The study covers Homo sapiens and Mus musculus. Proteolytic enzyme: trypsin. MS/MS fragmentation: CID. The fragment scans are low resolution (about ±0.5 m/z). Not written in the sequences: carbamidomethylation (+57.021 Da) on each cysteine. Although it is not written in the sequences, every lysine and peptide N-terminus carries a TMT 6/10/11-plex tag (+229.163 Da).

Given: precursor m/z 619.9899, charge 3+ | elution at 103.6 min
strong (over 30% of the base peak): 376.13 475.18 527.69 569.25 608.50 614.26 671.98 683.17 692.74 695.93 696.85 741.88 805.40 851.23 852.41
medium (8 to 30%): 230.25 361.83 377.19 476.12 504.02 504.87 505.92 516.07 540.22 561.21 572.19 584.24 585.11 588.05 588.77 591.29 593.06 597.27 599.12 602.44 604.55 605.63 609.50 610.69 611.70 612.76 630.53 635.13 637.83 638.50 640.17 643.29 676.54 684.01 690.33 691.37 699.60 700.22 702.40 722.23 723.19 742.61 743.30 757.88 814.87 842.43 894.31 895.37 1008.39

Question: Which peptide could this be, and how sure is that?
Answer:
  LM(ox)ASDMIESCVK, 85%
  LMASDM(ox)IESCVK, 15%

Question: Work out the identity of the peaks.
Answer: y1 (376.13), y2 (475.18), y3 (635.13), y4 (722.23), y5 (851.23), y8(2+) (605.63), b3 (561.21), b6 (894.31), b7(2+) (504.02), b8(2+) (569.25), b10(2+) (692.74), b11(2+) (741.88), b10-18(2+) (683.17), y1 iso1 (377.19), y5 iso1 (852.41)